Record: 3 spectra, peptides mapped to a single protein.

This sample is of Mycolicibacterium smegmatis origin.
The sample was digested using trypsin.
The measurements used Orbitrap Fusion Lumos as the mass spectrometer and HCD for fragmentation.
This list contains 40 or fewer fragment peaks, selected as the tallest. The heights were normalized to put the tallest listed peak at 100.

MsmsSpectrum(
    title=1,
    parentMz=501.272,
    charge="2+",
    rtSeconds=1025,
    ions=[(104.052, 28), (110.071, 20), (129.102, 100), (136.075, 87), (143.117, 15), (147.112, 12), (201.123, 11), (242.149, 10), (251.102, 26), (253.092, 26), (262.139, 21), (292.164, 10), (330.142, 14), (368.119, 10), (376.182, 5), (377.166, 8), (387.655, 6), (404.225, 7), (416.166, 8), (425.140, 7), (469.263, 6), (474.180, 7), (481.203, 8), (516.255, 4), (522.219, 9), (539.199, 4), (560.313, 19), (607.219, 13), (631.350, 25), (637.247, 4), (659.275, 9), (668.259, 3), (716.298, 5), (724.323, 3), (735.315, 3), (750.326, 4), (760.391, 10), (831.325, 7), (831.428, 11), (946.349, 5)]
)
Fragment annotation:
- 143.117: a2
- 242.149: b3
- 404.225: y3
- 560.313: y5
- 631.350: y6
- 760.391: y7
- 831.428: y8
Plausible peptides: {"GLAEAGVTQR": "confident, 99%"}

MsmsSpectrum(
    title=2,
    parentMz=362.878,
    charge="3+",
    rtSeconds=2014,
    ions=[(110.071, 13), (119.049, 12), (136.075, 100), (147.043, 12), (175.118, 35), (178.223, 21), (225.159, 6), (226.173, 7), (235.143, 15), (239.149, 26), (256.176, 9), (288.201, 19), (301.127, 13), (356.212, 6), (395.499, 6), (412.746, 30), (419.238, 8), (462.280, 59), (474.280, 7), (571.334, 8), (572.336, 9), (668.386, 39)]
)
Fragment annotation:
- 136.075: imm. Y
- 175.118: y1
- 235.143: a2
- 256.176: internal-VR
- 288.201: y2
- 412.746: y6²⁺
- 419.238: b3
- 462.280: y7²⁺
- 474.280: y3
- 571.334: y4
- 668.386: y5
Plausible peptides: {"YVRPPWLR": "confident, 99%"}

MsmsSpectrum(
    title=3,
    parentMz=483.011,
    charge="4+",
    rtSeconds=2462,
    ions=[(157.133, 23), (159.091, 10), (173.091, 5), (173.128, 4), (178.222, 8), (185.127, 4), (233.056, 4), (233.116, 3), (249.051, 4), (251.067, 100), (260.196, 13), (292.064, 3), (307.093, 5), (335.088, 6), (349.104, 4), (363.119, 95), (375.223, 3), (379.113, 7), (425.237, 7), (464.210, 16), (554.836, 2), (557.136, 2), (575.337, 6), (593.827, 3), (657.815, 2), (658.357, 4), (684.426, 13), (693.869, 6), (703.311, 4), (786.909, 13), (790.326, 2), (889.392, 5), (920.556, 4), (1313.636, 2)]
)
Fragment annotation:
- 157.133: a2
- 159.091: imm. W
- 185.127: b2
- 260.196: y2
- 375.223: y3
- 425.237: internal-PLVD
- 593.827: y10²⁺
- 658.357: y11²⁺
- 684.426: y6
- 693.869: y12²⁺
- 786.909: y13²⁺
- 920.556: y8
Plausible peptides: {"AITAWAEEHHVPLVDLK": "confident, 99%"}

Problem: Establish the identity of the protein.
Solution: Diglucosylglycerate octanoyltransferase (octT, A0R109).

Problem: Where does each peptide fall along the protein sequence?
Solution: YVRPPWLR (109-116), AITAWAEEHHVPLVDLK (189-205), GLAEAGVTQR (239-248).

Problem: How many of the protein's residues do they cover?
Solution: 14% of the protein: 35 of 252 residues.